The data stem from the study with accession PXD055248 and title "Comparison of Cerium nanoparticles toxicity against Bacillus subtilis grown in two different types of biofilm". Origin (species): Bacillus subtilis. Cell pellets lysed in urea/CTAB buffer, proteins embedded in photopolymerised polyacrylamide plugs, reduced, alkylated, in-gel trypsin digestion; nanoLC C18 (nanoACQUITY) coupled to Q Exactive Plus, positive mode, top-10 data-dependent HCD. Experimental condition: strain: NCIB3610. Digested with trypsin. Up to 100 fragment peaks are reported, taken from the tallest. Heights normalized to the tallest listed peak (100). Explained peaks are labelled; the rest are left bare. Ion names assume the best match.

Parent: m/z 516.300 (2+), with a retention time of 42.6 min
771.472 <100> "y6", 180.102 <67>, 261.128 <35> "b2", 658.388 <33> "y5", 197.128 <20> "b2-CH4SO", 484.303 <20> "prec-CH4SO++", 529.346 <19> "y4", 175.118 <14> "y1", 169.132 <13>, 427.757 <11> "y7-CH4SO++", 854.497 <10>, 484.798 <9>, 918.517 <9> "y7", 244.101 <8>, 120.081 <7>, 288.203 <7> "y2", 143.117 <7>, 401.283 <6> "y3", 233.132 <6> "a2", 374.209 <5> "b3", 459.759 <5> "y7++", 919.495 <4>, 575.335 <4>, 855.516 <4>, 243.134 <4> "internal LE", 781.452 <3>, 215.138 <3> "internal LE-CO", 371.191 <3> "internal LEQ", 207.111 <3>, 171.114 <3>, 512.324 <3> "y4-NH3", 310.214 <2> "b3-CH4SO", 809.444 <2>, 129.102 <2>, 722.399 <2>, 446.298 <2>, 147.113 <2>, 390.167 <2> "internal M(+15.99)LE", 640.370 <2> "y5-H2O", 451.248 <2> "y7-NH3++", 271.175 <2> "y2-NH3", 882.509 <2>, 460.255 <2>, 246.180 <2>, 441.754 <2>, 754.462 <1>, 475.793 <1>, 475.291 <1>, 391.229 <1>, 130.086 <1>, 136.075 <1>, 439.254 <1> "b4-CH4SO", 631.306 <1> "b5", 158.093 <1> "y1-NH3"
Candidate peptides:
1) LM(+15.99)LEQILR (0.99)
Backbone bonds with an ion: 7 of 7
Source protein: UDP-glucose 4-epimerase (galE, P55180)
Residues: 153-160
Organism: Bacillus subtilis